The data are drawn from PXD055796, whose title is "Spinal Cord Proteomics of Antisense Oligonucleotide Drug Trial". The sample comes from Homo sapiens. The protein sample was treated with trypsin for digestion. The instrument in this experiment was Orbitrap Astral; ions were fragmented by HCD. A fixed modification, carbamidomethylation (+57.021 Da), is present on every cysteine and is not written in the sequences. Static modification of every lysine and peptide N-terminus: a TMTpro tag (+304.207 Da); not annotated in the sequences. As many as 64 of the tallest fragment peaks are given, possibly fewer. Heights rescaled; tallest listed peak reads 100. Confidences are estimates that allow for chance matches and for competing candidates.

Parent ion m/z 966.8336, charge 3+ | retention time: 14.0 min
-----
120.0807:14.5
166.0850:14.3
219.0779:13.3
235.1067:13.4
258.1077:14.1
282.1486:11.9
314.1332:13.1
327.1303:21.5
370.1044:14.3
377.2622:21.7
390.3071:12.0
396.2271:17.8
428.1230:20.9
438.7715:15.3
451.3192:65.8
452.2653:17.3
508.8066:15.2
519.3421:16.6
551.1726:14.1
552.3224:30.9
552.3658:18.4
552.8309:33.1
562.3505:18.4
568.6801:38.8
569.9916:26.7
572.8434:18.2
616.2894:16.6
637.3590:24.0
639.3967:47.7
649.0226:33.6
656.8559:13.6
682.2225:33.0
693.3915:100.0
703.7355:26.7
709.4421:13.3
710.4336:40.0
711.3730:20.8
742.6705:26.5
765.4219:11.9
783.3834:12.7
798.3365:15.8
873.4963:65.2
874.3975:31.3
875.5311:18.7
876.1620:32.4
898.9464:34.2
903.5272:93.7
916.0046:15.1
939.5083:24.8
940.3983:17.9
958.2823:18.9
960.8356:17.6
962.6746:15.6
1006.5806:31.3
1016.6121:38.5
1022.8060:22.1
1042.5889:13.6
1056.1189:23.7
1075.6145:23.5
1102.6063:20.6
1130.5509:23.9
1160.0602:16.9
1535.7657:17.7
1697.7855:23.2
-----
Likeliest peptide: VASMPLISSTCDMVSAAYASTK
Estimated confidence: fairly confident
Close rivals: none close
Molecular formula: C112[13C]14H210N26[15N]4O40S3 | Calculated mass: 2897.4834 Da | Error: -1.5 ppm | Share of listed intensity explained: 35% | Species: Homo sapiens | Measured neutral mass: 2897.479 Da | Residues the ladder does not order: V1-S3, P5-L6, S8-V14, S15-A17
Fragment ions:
451.3192 → y1
552.3658 → y2
562.3505 → b3
639.3967 → y3
693.3915 → b4
710.4336 → y4
873.4963 → y5
875.5311 → a6
903.5272 → b6
960.8356 → p-H2O+++
1016.6121 → b7
1102.6063 → y8
1160.0602 → y19-H2O++